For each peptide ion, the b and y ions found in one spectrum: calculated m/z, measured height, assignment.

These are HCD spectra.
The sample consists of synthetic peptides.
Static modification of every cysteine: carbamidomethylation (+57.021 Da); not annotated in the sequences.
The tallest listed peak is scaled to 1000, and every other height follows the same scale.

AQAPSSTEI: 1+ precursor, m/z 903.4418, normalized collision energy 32
- (200.103,420) = b2
- (261.145,90) = y2
- (271.140,260) = b3
- (362.192,50) = y3
- (449.224,50) = y4
- (455.225,30) = b5
- (536.256,30) = y5
- (633.309,1000) = y6
- (643.305,50) = b7
- (704.346,300) = y7
- (772.347,40) = b8

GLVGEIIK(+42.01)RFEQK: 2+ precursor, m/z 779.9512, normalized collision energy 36
- (147.113,130) = y1
- (171.113,440) = b2
- (270.181,140) = b3
- (275.171,140) = y2
- (327.203,80) = b4
- (404.214,40) = y3
- (456.245,140) = b5
- (495.790,50) = y7++
- (551.282,80) = y4
- (552.332,120) = y8++
- (569.329,70) = b6
- (616.854,50) = y9++
- (645.364,270) = y10++
- (682.413,40) = b7
- (694.898,230) = y11++
- (707.383,250) = y5
- (751.440,20) = y12++
- (877.489,440) = y6
- (990.573,670) = y7
- (1008.620,80) = b9
- (1103.657,510) = y8
- (1155.688,50) = b10
- (1232.700,180) = y9
- (1284.731,230) = b11
- (1289.721,1000) = y10
- (1388.790,180) = y11
- (1412.790,70) = b12

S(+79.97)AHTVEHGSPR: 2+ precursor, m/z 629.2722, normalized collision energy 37
- (175.119,500) = y1
- (272.172,120) = y2
- (359.204,60) = y3
- (376.102,30) = b3
- (416.225,220) = y4
- (510.254,120) = y9++
- (553.284,390) = y5
- (682.327,440) = y6
- (781.395,480) = y7
- (882.443,1000) = y8

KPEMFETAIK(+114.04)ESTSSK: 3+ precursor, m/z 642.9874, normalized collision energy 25
- (147.113,130) = y1
- (226.155,60) = b2
- (234.145,120) = y2
- (321.177,140) = y3
- (422.225,110) = y4
- (432.202,50) = b7++
- (440.722,550) = y7++
- (467.721,80) = b8++
- (497.264,670) = y8++
- (509.257,360) = y5
- (524.263,50) = b9++
- (532.783,230) = y9++
- (583.307,190) = y10++
- (633.307,180) = b5
- (638.299,850) = y6
- (645.332,320) = b10++
- (709.853,100) = b11++
- (721.362,60) = y12++
- (753.369,80) = b12++
- (762.349,240) = b6
- (786.882,90) = y13++
- (803.893,50) = b13++
- (851.404,100) = y14++
- (863.397,330) = b7
- (880.437,1000) = y7
- (890.925,50) = b15++
- (899.930,430) = y15++
- (934.434,880) = b8
- (993.521,360) = y8
- (1047.518,490) = b9
- (1064.558,270) = y9
- (1165.606,50) = y10

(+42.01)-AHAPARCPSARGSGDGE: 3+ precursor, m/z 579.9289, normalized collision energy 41
- (148.060,120) = y1
- (205.082,40) = y2
- (210.106,20) = b4++
- (251.114,1000) = b2
- (320.109,20) = y3
- (322.151,190) = b3
- (323.675,10) = b6++
- (377.130,20) = y4
- (490.241,10) = b5
- (624.773,10) = y12++
- (660.292,20) = y13++
- (708.818,460) = y14++
- (744.336,300) = y15++
- (748.322,10) = y8
- (767.352,30) = b15++
- (812.866,30) = y16++
- (835.354,20) = y9
- (932.407,100) = y10
- (1092.438,40) = y11

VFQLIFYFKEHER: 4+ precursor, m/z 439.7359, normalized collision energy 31
- (175.119,330) = y1
- (247.144,210) = b2
- (304.162,100) = y2
- (349.683,190) = y5++
- (375.203,740) = b3
- (423.217,650) = y6++
- (441.220,320) = y3
- (488.287,200) = b4
- (504.749,730) = y7++
- (570.263,610) = y4
- (578.283,1000) = y8++
- (634.825,200) = y9++
- (691.367,230) = y10++
- (698.358,510) = y5
- (755.396,70) = y11++
- (845.426,570) = y6
- (1008.490,150) = y7
- (1155.558,90) = y8

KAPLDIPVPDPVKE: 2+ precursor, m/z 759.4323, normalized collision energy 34
- (148.060,16) = y1
- (200.139,159) = b2
- (276.155,1000) = y2
- (368.224,48) = b7++
- (375.224,64) = y3
- (410.276,64) = b4
- (472.277,1000) = y4
- (525.303,159) = b5
- (572.324,16) = b11++
- (587.304,48) = y5
- (638.387,302) = b6
- (659.866,206) = y12++
- (684.356,698) = y6
- (695.385,32) = y13++
- (735.440,16) = b7
- (783.425,48) = y7
- (834.508,222) = b8
- (880.477,778) = y8
- (993.562,143) = y9
- (1046.588,222) = b10
- (1108.589,159) = y10
- (1221.672,48) = y11
- (1242.709,95) = b12
- (1318.725,159) = y12
- (1389.762,32) = y13

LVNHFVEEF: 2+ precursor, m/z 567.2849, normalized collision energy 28
- (166.086,1000) = y1
- (213.160,110) = b2
- (295.129,120) = y2
- (420.224,140) = b7++
- (424.171,40) = y3
- (464.262,90) = b4
- (484.745,150) = b8++
- (611.330,310) = b5
- (710.398,560) = b6
- (839.441,700) = b7
- (921.410,90) = y7
- (968.484,730) = b8

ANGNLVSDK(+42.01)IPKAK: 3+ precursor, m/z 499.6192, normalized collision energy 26
- (147.113,60) = y1
- (186.087,270) = b2
- (218.150,50) = y2
- (222.152,30) = y4++
- (243.109,60) = b3
- (346.245,20) = y3
- (357.152,20) = b4
- (363.747,90) = y6++
- (421.261,110) = y7++
- (443.298,700) = y4
- (464.777,900) = y8++
- (470.236,40) = b5
- (514.311,1000) = y9++
- (556.382,110) = y5
- (570.853,400) = y10++
- (627.874,140) = y11++
- (656.385,990) = y12++
- (713.407,270) = y13++
- (726.487,80) = y6
- (771.363,20) = b8
- (841.514,110) = y7
- (928.546,510) = y8
- (1027.615,150) = y9

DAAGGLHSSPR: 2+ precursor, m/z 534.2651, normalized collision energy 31
- (175.119,80) = y1
- (187.071,510) = b2
- (258.108,150) = b3
- (272.172,150) = y2
- (292.151,310) = y5++
- (315.130,50) = b4
- (348.693,80) = y6++
- (359.204,180) = y3
- (372.151,190) = b5
- (377.204,180) = y7++
- (405.714,590) = y8++
- (441.233,1000) = y9++
- (446.236,640) = y4
- (476.752,420) = y10++
- (485.235,80) = b6
- (583.295,780) = y5
- (622.294,160) = b7
- (696.379,130) = y6
- (709.326,70) = b8
- (753.400,220) = y7
- (796.358,40) = b9
- (810.422,630) = y8
- (881.459,320) = y9

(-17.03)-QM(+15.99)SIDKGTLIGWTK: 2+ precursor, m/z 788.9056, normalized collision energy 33
- (147.113,450) = y1
- (248.160,1000) = y2
- (259.075,320) = b2
- (346.107,540) = b3
- (434.240,230) = y3
- (459.191,90) = b4
- (491.261,920) = y4
- (502.300,240) = y9++
- (559.814,70) = y10++
- (574.218,80) = b5
- (604.345,290) = y5
- (616.356,60) = y11++
- (659.872,90) = y12++
- (717.429,130) = y6
- (759.334,30) = b7
- (818.477,130) = y7
- (860.382,100) = b8
- (875.499,630) = y8
- (973.466,120) = b9
- (1003.594,270) = y9
- (1086.550,70) = b10
- (1118.620,430) = y10
- (1143.571,110) = b11
- (1318.737,50) = y12
- (1329.651,30) = b12